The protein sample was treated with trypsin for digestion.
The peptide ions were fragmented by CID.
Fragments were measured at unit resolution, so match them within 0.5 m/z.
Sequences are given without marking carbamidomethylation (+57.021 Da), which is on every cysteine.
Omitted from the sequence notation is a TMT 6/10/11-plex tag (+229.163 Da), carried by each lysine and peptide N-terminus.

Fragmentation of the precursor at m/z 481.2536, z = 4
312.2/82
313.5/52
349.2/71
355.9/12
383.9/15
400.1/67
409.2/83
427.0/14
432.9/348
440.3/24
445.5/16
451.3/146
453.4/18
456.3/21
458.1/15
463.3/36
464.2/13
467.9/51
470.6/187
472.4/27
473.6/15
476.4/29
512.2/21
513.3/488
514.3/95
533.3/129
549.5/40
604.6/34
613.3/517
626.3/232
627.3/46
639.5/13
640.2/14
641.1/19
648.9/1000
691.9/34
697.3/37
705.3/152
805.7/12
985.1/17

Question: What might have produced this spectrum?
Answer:
1) GLLIACLCHDLDHR (almost certain)

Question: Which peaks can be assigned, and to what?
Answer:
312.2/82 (y2)
313.5/52 (none)
349.2/71 (none)
355.9/12 (none)
383.9/15 (none)
400.1/67 (b2)
409.2/83 (y9^3 or y3-H2O)
427.0/14 (none)
432.9/348 (y10^3)
440.3/24 (none)
445.5/16 (none)
451.3/146 (none)
453.4/18 (none)
456.3/21 (none)
458.1/15 (none)
463.3/36 (none)
464.2/13 (none)
467.9/51 (none)
470.6/187 (y11^3)
472.4/27 (none)
473.6/15 (none)
476.4/29 (none)
512.2/21 (none)
513.3/488 (b3)
514.3/95 (b3 13C)
533.3/129 (y8^2)
549.5/40 (none)
604.6/34 (none)
613.3/517 (y9^2)
626.3/232 (b4)
627.3/46 (b4 13C)
639.5/13 (none)
640.2/14 (none)
641.1/19 (none)
648.9/1000 (y10^2)
691.9/34 (b10^2)
697.3/37 (b5)
705.3/152 (y11^2)
805.7/12 (none)
985.1/17 (none)

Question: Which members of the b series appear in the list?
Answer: b2, b3, b4, b5 and b10.

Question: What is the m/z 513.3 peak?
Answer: The signal at m/z 513.3 corresponds to b3, namely the first 3 residues (GLL), charge 1+.

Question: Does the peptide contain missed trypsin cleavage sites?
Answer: None present.

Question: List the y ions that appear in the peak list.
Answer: y2, y8, y9, y10 and y11.